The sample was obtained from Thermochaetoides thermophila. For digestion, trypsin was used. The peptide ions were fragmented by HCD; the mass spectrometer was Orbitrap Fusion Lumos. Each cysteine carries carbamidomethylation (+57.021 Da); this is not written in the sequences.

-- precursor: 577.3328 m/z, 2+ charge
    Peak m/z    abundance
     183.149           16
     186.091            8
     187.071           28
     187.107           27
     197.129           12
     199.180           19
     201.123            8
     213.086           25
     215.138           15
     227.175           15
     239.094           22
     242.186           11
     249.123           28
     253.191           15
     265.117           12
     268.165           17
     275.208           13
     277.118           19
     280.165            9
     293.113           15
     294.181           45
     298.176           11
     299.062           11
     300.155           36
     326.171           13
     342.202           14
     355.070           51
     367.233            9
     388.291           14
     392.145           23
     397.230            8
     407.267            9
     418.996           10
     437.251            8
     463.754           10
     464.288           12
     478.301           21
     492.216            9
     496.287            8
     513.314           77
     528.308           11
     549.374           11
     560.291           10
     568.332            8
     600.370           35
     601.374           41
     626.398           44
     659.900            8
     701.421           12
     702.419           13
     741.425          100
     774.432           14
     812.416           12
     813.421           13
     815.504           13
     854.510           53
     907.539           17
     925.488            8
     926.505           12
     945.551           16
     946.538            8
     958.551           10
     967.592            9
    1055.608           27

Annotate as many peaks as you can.
513.314 y5; 626.398 y6; 741.425 y7; 854.510 y8; 967.592 y9; 187.071 b2; 300.155 b3; 496.287 y5-NH3; 568.332 precursor-H2O^2; 268.165 LPG internal; 326.171 DLP internal; 342.202 LID internal

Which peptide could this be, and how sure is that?
GELIDLPGLAR, probability 0.99